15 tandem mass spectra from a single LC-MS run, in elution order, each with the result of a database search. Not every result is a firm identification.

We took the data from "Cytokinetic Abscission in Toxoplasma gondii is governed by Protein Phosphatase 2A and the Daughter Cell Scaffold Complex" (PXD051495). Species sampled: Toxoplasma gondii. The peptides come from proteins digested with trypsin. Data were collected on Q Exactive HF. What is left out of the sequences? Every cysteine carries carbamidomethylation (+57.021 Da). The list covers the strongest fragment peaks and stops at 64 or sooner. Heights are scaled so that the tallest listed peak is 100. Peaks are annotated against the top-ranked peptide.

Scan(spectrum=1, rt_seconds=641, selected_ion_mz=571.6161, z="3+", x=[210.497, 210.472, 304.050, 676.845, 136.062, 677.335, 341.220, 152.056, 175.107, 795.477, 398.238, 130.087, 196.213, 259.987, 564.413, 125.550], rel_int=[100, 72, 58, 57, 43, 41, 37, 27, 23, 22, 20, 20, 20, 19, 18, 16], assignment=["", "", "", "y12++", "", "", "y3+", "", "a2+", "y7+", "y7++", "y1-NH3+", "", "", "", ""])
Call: TTSAPSEEDPTQKPPK
Match probability: 0.60
Other candidates: none

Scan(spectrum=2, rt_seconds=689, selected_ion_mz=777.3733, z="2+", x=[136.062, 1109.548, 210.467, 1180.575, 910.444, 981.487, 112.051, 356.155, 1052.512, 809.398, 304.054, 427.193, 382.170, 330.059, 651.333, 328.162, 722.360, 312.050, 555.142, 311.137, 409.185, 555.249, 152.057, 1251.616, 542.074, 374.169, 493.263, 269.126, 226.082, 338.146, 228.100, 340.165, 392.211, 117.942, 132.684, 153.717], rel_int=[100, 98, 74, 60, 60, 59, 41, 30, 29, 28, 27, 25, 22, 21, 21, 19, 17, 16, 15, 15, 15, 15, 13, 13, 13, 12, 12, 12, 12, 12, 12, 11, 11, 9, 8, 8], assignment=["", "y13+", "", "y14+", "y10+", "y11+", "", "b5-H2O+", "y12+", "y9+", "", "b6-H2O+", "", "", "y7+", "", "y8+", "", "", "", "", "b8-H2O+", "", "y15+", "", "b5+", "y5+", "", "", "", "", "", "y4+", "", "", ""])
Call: AGSSAAGAATSASATASSK
Match probability: 0.99
Other candidates: none

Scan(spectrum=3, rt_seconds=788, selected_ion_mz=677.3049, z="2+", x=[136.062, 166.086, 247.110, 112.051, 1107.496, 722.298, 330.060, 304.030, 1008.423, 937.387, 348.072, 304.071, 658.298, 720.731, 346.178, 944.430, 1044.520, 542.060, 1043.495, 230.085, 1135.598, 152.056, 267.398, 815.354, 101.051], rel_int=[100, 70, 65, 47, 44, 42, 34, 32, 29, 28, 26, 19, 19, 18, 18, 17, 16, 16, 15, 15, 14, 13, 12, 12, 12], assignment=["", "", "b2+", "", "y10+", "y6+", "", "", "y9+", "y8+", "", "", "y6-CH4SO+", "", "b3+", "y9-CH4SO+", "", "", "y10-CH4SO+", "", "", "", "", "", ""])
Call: VM[Oxidation]VANTPM[Oxidation]DTDK
Match probability: 0.90
Other candidates: none

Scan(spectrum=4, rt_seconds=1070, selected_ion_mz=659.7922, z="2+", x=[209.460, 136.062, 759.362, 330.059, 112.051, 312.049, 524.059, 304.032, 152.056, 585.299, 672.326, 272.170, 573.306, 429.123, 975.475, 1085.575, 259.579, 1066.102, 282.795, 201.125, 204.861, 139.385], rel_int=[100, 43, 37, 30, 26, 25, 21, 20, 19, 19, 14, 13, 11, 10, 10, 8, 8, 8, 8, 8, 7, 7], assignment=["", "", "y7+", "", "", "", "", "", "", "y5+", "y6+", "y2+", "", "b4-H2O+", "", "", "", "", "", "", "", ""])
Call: EDDSLSSPSEPR
Match probability: 0.90
Other candidates: none

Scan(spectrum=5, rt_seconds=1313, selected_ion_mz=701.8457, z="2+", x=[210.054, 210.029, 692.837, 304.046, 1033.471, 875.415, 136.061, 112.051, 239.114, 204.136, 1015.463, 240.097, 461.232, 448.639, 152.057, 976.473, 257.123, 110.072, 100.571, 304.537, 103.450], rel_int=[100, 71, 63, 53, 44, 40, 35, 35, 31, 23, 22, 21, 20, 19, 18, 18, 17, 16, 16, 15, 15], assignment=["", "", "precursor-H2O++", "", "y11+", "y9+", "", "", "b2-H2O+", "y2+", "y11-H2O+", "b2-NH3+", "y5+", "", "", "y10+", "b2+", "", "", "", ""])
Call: QQIGTADDIGAEGK
Match probability: 0.90
Other candidates: none

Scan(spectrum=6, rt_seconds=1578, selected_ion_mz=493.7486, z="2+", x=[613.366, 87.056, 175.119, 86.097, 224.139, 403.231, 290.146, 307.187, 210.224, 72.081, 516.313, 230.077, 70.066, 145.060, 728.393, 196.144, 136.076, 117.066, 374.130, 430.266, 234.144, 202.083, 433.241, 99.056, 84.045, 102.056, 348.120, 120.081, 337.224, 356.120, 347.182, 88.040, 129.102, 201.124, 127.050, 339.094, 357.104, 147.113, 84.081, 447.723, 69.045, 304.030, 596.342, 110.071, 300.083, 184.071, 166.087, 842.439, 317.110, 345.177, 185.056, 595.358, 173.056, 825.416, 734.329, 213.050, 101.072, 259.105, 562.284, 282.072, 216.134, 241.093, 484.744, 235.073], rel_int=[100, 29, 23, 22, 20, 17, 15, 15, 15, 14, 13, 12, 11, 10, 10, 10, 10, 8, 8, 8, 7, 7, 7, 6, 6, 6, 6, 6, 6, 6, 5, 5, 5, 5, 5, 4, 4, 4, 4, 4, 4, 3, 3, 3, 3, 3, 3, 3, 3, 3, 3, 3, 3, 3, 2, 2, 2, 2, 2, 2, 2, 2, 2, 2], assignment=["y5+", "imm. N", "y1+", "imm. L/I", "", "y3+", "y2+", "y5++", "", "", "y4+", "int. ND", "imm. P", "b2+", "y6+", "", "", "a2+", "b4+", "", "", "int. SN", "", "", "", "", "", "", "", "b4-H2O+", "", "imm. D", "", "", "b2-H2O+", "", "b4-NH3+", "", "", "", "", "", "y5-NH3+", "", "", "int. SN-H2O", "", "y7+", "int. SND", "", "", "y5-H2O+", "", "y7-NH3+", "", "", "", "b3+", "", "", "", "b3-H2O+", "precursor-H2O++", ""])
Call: GSNDPLLDR
Match probability: 0.99
Other candidates: none

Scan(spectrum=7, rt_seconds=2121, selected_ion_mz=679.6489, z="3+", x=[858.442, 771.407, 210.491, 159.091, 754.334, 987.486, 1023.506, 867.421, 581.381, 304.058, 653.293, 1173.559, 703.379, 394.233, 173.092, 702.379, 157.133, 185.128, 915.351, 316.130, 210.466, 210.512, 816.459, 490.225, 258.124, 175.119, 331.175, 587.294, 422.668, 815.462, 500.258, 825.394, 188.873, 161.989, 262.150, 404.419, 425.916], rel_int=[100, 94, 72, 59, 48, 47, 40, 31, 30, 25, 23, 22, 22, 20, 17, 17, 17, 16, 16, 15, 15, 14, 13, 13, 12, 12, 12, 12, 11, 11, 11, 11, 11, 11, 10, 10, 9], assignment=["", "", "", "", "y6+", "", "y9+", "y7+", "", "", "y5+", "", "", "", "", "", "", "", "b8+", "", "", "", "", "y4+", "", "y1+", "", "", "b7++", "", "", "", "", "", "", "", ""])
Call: TSM[Oxidation]HQENAVGVLTYGEER
Match probability: 0.90
Other candidates: none

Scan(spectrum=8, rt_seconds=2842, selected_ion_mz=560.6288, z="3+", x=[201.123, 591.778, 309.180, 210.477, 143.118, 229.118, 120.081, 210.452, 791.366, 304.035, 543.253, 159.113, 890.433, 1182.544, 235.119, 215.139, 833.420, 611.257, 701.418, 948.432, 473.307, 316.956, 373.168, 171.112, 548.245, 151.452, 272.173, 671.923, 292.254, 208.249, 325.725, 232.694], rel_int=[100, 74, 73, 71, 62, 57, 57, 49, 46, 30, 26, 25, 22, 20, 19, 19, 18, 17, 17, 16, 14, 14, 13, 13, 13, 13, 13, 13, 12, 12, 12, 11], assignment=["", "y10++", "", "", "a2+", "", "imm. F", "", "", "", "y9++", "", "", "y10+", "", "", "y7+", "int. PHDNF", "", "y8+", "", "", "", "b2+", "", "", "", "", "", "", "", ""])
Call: AVLTIPHDNFPEAQK
Match probability: 0.90
Other candidates: none

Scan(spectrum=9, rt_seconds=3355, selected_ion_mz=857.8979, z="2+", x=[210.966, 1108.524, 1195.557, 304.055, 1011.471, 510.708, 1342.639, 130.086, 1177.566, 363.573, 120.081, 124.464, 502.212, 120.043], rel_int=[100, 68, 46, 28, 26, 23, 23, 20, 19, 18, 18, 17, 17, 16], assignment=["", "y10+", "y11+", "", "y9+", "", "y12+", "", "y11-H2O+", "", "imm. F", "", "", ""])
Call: EATAFSPSFETGSIDR
Match probability: 0.90
Other candidates: none

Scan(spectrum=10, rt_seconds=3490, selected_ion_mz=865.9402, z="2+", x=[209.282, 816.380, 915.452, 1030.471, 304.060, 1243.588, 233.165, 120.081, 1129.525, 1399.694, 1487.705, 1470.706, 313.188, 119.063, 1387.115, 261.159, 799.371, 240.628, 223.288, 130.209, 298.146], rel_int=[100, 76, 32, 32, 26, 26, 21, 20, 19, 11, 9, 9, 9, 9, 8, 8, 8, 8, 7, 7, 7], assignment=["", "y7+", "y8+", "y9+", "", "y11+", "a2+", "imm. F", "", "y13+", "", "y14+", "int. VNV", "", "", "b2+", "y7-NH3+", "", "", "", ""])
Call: FIAGVNVDVPGTEEQR
Match probability: 0.90
Other candidates: none

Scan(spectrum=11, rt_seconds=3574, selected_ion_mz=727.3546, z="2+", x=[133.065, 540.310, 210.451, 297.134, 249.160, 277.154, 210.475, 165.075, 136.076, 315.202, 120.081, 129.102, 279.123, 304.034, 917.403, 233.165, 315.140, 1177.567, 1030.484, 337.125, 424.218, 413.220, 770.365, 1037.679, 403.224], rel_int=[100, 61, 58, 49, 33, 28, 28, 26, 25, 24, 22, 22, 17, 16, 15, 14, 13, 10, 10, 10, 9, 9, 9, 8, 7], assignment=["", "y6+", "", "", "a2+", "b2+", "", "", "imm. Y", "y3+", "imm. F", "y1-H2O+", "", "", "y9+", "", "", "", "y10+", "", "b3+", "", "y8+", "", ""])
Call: YLFLM[Oxidation]DDPGAPAK
Match probability: 0.99
Other candidates: none

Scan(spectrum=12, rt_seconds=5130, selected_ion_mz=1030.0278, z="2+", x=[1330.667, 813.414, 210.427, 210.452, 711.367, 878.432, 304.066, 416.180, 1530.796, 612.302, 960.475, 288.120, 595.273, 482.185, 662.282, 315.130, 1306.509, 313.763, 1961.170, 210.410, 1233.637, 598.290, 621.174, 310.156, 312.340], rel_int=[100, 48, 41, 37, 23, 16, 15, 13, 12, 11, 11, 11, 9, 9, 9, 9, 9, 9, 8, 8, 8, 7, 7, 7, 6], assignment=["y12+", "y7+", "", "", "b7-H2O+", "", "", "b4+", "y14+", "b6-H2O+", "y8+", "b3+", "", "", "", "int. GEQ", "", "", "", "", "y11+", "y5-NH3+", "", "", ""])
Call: TGEQLTVPATTFPTFSFSK
Match probability: 0.90
Other candidates: none

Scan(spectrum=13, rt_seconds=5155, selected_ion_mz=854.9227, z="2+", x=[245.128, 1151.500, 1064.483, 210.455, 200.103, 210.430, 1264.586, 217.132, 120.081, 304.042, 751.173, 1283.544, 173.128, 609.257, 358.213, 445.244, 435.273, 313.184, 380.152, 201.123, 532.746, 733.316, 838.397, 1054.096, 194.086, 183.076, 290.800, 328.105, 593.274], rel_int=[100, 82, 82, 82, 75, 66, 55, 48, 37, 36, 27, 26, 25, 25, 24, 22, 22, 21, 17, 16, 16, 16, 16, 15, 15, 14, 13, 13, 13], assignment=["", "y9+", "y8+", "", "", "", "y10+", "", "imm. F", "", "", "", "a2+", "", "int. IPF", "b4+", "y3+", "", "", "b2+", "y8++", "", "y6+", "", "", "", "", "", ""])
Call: SIPFISPECQDLFR
Match probability: 0.90
Other candidates: none

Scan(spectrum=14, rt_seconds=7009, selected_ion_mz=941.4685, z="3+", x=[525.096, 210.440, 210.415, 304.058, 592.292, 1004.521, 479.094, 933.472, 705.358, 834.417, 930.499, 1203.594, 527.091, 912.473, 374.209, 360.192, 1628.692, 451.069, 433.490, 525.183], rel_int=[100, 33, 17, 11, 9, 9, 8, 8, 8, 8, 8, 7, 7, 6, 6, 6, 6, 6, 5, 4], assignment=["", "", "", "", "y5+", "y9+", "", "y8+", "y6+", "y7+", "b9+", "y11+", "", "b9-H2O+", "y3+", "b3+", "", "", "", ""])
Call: VM[Oxidation]ILATDGLWDVMSAAQAVEIAM[Oxidation]QAR
Match probability: 0.85
Other candidates: none

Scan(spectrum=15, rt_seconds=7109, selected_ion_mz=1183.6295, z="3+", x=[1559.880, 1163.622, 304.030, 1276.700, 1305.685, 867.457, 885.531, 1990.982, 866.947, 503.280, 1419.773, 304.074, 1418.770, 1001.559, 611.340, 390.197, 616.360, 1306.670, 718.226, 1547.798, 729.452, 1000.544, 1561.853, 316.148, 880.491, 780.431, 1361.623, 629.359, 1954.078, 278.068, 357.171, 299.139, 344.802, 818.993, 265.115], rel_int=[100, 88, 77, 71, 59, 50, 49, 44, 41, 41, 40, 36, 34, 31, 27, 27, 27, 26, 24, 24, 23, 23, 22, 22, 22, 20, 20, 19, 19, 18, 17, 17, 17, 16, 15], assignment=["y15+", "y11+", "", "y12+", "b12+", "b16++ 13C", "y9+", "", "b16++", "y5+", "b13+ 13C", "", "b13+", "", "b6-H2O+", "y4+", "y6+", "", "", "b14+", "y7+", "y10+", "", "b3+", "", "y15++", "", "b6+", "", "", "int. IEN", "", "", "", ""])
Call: DTVLTVLHPDTIIENAADAPSVLYDGVLILDAGK
Match probability: 0.90
Other candidates: none